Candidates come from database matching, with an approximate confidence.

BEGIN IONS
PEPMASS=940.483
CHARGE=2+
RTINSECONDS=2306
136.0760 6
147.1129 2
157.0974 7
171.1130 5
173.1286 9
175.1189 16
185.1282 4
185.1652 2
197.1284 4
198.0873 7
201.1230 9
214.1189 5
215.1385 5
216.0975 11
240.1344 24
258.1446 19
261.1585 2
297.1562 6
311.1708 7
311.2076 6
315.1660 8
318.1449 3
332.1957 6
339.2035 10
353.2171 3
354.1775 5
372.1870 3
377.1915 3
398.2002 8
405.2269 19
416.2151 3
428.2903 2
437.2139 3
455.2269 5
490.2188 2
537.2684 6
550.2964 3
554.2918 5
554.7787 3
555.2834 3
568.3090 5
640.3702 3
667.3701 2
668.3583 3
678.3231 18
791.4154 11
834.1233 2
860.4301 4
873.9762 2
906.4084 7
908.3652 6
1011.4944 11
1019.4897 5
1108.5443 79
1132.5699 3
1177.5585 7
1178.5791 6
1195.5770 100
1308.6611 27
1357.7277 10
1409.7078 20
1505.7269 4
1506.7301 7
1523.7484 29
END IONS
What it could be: unidentified
Precursor neutral mass: 1878.951 Da

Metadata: Protease for the digest: trypsin. What were the spectra measured on? Q Exactive.